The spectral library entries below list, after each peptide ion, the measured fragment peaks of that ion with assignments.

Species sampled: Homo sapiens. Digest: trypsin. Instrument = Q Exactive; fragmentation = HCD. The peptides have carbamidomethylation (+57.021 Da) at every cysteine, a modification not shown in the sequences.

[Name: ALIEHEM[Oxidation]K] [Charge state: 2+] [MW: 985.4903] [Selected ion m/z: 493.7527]
# m/z	相対強度	帰属
110.071	8	H immonium
129.102	15	y1-H2O
130.086	7	y1-NH3
147.113	9	y1
157.133	100	a2
175.119	1
185.128	42	b2
199.180	11	internal-LI-CO
208.049	3
208.060	2
215.138	5	internal-IE-CO
227.175	5	internal-LI
230.150	4	y2-CH4SO
243.134	7	internal-IE
249.097	3	internal-EH-H2O
267.108	11	internal-EH
277.084	1	internal-EM[Oxidation]
280.628	4	y4(2+)
294.148	14	y2
298.212	5	b3
303.881	3
341.182	5
345.149	2	y5(2+)
359.192	4	y3-CH4SO
369.692	9	y6-CH4SO(2+)
380.192	7	internal-IEH
396.152	6	internal-EHE
401.691	17	y6(2+)
402.241	4
405.179	9	y3-H2O
412.235	1
423.190	9	y3
424.145	2
426.233	5	y7-CH4SO(2+)
428.261	12
429.264	50
432.153	2
458.231	6	y7(2+)
461.752	7	prec-CH4SO(2+)
478.237	2
496.250	13	y4-CH4SO
509.234	13	internal-IEHE
536.317	2	a5
542.237	4	y4-H2O
543.187	2	internal-EHEM[Oxidation]
560.249	29	y4
564.314	4	b5
592.269	2
607.282	13
625.292	26	y5-CH4SO
653.268	1
656.268	6
671.280	14	y5-H2O
674.275	3
689.290	38	y5
693.356	6	b6
720.365	2
738.376	46	y6-CH4SO
766.354	1
784.363	5	y6-H2O
802.374	50	y6
840.391	1	b7
851.459	2	y7-CH4SO
915.456	2	y7
Certainty: very strong, 99%

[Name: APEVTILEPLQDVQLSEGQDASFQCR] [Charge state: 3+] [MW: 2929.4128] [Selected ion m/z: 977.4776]
# m/z	相対強度	帰属
101.071	12	Q immonium
173.128	7
175.119	14	y1
183.149	7
187.108	9	internal-DV-CO
214.155	6	internal-LQ-CO
215.103	7	internal-DV
217.082	7	internal-SE
227.103	11	internal-PE
242.150	9	internal-LQ
244.093	12	internal-QD
298.140	18	b3
326.171	23	internal-PEV
335.149	24	y2
339.202	20	internal-PLQ
343.161	13	internal-QDV
369.213	7	a4
397.208	15	b4
409.208	14
427.217	9	internal-PEVT
454.229	53	internal-PLQD
463.208	27	y3
480.245	11	b5-H2O
498.255	17	b5
522.292	8
525.302	8
540.305	9	internal-PEVTI
553.297	15	internal-PLQDV
565.262	9
583.273	9
583.346	7	a6
593.329	25	b6-H2O
610.276	28	y4
611.339	22	b6
653.391	7	internal-PEVTIL
681.355	25	internal-PLQDVQ
697.307	48	y5
706.411	11	b7-H2O
722.371	7
724.423	26	b7
768.344	55	y6
782.428	10
794.439	9
825.469	6	a8
835.455	17	b8-H2O
838.916	11
839.417	23
853.465	75	b8
883.371	50	y7
1011.428	21	y8
1039.484	6	y18(2+)
1051.427	9	y9-NH3
1063.601	13	b10
1068.451	100	y9
1191.663	9	b11
1197.494	41	y10
1266.511	8	y11-H2O
1267.502	9	y11-NH3
1284.526	88	y11
1306.691	22	b12
1397.612	40	y12
1405.763	9	b13
1508.645	10	y13-NH3
1525.669	22	y13
Certainty: very strong, 99%